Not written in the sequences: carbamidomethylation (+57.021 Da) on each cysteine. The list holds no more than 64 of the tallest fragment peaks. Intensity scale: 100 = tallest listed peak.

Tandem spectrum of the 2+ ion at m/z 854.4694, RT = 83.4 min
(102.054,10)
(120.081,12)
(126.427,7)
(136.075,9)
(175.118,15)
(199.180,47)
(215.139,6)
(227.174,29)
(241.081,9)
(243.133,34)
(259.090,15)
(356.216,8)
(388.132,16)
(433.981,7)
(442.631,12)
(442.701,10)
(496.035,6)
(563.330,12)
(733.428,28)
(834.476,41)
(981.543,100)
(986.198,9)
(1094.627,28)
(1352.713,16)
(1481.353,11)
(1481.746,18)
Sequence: LIEEEIFTGLGIAFR (99%)
Formula: C80H126N18O23; Precursor mass error: -0.0 ppm; Share of listed intensity explained: 86%; Source protein: Serine--tRNA ligase (serS, A0AA87TG11); Measured neutral mass: 1706.924 Da; Order not fixed by the main ion series: G9-L10, G11-F14
Fragment ions: immonium E (102.054); immonium F (120.081); y1+ (175.118); a2+ (199.180); int IE-CO (215.139); b2+ (227.174); int EE-H2O (241.081); int IE (243.133); int EE (259.090); b3+ (356.216); int EEE (388.132); y5+ (563.330); y7+ (733.428); y8+ (834.476); y9+ (981.543); y10+ (1094.627); y12+ (1352.713); y13+ (1481.746)

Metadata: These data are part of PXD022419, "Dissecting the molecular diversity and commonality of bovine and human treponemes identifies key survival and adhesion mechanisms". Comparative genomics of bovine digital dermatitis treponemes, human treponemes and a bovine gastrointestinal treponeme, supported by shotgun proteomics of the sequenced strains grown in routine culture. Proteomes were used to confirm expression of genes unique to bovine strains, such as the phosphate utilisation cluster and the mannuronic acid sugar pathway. Recorded for this sample: material: cell pellet. Digestion of the proteins employed trypsin. Spectra from Q Exactive.